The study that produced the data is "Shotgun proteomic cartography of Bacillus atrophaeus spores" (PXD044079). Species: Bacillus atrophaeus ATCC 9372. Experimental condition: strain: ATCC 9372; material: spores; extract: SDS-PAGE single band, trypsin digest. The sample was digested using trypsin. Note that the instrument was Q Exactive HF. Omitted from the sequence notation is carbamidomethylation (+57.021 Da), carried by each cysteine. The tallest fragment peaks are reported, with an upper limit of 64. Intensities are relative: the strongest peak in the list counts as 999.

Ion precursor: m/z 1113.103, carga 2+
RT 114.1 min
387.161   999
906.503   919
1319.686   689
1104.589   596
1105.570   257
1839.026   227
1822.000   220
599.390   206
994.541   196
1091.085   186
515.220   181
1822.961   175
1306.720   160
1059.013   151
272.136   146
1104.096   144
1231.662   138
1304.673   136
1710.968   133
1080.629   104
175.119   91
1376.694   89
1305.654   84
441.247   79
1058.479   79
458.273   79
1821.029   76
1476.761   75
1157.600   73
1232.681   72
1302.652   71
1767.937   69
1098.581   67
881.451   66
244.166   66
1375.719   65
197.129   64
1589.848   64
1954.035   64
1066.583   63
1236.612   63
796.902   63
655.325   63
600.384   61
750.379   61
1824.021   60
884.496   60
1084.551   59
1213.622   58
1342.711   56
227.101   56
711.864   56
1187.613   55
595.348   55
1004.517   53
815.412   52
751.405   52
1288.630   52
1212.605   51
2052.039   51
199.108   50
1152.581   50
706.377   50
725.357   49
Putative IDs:
1. RDDQPIGVIPIDSIFTPVSR, probability 99%
Modified residues: none; Elemental formula: C99H161N27O31; Bonds covered: 10 of 19; From protein: DNA-directed RNA polymerase subunit alpha (rpoA, A0ABM5M3N7); Residues: 156-175; Taxon: Bacillus atrophaeus; Measured neutral mass: 2224.191 Da
Identified fragments: {"175.119": "y1", "197.129": "internal PV", "199.108": "internal TP", "272.136": "b2", "387.161": "b3", "441.247": "y4-NH3", "458.273": "y4", "515.220": "b4", "706.377": "y6", "725.357": "b6", "751.405": "b14-H2O²⁺", "881.451": "b8", "906.503": "y8", "994.541": "b9", "1004.517": "y9-NH3", "1104.096": "prec-H2O²⁺", "1104.589": "prec-NH3²⁺", "1231.662": "y11", "1302.652": "b12-NH3", "1319.686": "b12", "1710.968": "y16", "1767.937": "b16", "1821.029": "y17-H2O", "1822.000": "y17-NH3", "1839.026": "y17", "1954.035": "y18", "2052.039": "y19-NH3"}